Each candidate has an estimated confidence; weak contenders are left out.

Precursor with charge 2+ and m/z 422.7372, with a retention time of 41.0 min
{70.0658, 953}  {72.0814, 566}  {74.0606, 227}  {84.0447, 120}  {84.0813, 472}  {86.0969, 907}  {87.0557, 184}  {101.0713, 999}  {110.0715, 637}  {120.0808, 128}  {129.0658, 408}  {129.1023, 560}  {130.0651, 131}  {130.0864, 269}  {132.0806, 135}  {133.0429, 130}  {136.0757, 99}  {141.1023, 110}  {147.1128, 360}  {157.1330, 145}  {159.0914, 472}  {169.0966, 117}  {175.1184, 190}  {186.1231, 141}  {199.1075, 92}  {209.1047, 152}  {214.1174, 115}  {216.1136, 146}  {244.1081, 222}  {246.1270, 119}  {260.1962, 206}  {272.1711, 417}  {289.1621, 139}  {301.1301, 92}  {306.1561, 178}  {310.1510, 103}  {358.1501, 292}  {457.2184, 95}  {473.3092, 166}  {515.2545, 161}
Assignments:
  147.1128 y1 +K
  260.1962 y2 +L
  473.3092 y4 +NV
  129.0658 b2 +GA
  129.1023 y1-H2O
  130.0864 y1-NH3
  101.0713 a2
  358.1501 int GWN
  457.2184 int GWNV
  72.0814 immonium V
  84.0813 immonium K-NH3
  86.0969 immonium L/I
  87.0557 immonium N
  159.0914 immonium W
Putative IDs:
#1 GAGWNVLK (50%)
#2 GAGWNVIK (50%)
These differ only by I and L, which have the same mass.

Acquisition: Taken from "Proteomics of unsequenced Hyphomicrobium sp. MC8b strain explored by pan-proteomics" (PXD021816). The sample derives from Hyphomicrobium sp. MC8b. Sample conditions: strain: MC8b; material: cells; medium: mineral minimal medium; time: exponential phase; genome: PRJEB40967. Proteins were subjected to digestion with trypsin. Mass spectrometer used: Q Exactive HF.